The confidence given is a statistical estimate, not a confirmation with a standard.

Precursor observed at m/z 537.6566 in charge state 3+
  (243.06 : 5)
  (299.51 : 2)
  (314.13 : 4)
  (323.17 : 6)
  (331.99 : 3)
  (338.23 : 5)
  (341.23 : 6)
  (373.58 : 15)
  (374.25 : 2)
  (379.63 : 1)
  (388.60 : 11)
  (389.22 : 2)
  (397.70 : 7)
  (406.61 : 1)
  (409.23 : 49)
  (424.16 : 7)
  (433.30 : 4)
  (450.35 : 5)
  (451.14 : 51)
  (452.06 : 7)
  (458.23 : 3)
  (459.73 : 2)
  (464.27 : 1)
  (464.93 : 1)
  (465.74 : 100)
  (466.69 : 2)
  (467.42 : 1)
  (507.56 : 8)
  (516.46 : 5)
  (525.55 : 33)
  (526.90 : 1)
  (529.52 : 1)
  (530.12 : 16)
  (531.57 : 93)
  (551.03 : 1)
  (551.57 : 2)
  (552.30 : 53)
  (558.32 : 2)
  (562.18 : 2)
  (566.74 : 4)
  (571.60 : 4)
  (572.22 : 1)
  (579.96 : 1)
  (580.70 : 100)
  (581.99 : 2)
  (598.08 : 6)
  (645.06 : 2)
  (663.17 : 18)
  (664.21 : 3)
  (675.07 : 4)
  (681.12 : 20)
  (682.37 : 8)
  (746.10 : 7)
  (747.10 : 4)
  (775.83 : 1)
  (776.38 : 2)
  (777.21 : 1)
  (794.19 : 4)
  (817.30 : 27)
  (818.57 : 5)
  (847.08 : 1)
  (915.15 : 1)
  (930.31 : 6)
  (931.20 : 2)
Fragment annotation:
y1: 451.14
y2: 552.30
y3: 681.12
y4: 794.19
y4 2+: 397.70
y7 2+: 525.55
b2: 562.18
b3: 675.07
b4 2+: 373.58
b5: 817.30
b5 2+: 409.23
b6: 930.31
b6 2+: 465.74
b7 2+: 530.12
b8 2+: 580.70
y3-H2O: 663.17
y4-H2O 2+: 388.60
prec-H2O 3+: 531.57
y1 isotope: 452.06
b6 isotope: 931.20
Peptide: [TMTpro]-EQLAALETK[TMTpro] (99%)
Theoretical neutral mass: 1609.9536 Da
Mass error: -3.5 ppm
Explained intensity: 82%
Bonds covered: 7 of 8
Stretches of unproven order: E1-Q2

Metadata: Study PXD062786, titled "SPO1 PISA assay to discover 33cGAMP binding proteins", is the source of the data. The sample was prepared from Bacillus phage SPO1. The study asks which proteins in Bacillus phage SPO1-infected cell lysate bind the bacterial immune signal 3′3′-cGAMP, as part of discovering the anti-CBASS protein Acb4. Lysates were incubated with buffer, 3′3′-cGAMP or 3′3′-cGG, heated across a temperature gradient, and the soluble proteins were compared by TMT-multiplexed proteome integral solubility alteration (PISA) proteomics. The protease used was trypsin. Mass spectrometer Orbitrap Eclipse, fragmentation CID. Fragment tolerance: 0.5 m/z.